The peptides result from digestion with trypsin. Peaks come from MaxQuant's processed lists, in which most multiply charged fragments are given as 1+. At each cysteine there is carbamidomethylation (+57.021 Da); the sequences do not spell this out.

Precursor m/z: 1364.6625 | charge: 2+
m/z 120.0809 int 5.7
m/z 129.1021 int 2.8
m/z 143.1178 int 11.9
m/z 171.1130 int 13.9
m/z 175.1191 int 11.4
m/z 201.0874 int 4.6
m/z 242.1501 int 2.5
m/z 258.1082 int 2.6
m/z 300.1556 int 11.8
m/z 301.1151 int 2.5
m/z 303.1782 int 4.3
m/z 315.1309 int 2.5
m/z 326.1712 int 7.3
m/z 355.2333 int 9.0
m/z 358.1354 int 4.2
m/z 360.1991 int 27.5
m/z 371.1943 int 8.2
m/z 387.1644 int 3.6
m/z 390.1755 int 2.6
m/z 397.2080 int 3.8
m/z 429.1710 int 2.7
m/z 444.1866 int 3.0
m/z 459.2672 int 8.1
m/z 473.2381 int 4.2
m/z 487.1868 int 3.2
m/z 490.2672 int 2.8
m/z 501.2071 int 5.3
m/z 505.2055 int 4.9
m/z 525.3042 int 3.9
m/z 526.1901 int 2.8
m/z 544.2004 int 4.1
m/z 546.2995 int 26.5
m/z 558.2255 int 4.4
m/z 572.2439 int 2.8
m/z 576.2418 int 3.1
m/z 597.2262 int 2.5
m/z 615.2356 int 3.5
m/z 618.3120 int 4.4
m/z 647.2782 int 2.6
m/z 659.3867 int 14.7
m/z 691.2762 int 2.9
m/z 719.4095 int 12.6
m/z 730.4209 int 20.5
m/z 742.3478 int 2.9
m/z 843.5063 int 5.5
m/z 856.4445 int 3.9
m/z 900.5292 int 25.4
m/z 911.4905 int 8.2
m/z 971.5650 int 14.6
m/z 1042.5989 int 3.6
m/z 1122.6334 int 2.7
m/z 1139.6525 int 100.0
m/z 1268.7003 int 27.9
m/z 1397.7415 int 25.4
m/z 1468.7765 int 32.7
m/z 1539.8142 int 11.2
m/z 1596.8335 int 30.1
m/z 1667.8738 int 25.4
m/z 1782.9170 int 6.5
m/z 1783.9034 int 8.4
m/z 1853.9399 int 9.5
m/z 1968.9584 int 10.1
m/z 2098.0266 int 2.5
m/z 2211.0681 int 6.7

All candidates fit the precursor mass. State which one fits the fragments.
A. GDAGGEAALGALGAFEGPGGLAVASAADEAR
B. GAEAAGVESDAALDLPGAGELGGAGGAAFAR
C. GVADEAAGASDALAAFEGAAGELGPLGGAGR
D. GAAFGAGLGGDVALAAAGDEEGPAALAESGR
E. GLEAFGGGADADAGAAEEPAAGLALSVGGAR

It is E, GLEAFGGGADADAGAAEEPAAGLALSVGGAR. Series b and y, matched ions: 6 for A, 2 for B, 4 for C, 1 for D and 24 for E.

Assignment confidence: 99%
Matched peaks: 120.0809 (imm. F), 143.1178 (a2), 171.1130 (b2), 175.1191 (y1), 201.0874 (int EA), 242.1501 (int AGL), 258.1082 (int ADA), 300.1556 (b3), 301.1151 (int GGAD), 303.1782 (y3), 315.1309 (int GADA), 355.2333 (int GLAL), 360.1991 (y4), 371.1943 (b4), 459.2672 (y5), 546.2995 (y6), 659.3867 (y7), 730.4209 (y8), 742.3478 (b9-H2O), 843.5063 (y9), 900.5292 (y10), 971.5650 (y11), 1042.5989 (y12), 1122.6334 (y13-NH3), 1139.6525 (y13), 1268.7003 (y14), 1397.7415 (y15), 1468.7765 (y16), 1539.8142 (y17), 1596.8335 (y18), 1667.8738 (y19), 1853.9399 (y21), 1968.9584 (y22), 2211.0681 (y26)